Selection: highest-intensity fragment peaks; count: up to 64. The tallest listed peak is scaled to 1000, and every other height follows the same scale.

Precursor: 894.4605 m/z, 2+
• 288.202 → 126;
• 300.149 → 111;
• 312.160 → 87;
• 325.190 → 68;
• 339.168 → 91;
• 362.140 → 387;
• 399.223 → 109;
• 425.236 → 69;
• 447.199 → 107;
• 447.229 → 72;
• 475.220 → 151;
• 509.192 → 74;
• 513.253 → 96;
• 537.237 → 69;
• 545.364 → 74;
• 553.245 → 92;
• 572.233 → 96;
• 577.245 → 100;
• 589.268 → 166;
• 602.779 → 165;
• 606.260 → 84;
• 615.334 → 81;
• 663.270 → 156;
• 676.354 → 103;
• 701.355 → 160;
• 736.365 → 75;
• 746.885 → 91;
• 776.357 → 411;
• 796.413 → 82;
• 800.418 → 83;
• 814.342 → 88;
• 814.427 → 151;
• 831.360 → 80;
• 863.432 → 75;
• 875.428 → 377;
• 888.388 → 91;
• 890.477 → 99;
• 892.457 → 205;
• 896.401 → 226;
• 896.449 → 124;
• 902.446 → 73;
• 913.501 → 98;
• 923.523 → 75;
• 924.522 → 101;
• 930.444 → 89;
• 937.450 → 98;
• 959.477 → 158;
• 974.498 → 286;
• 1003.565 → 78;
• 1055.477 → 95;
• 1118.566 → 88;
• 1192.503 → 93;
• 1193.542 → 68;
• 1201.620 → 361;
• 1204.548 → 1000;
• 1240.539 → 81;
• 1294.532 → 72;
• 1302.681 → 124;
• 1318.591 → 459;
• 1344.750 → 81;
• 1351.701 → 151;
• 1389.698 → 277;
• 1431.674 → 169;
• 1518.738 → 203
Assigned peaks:
m/z 447.199: y4
m/z 663.270: y6 +SE
m/z 776.357: y7 +L
m/z 875.428: y8 +V
m/z 974.498: y9 +V
m/z 1201.620: y12 +GGL
m/z 1302.681: y13 +T
m/z 1389.698: y14 +S
m/z 1518.738: y15 +E
m/z 399.223: b4
m/z 701.355: b8
m/z 814.427: b9 +L
m/z 913.501: b10 +V
m/z 800.418: y16-H2O++
m/z 796.413: b9-H2O
Assignment: VAVESTGGLVVLSESFGH (0.99)
Modified residues: none
Theoretical neutral mass: 1786.9101 Da
Precursor mass error: -2.1 ppm
Share of listed intensity explained: 31%
Bonds covered: 10 of 17
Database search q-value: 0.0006
Termini: one end was not made by the enzyme

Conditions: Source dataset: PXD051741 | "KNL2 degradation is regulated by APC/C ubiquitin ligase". Organism of origin: Arabidopsis thaliana. The sample was digested using trypsin. Mass spectrometer: maXis.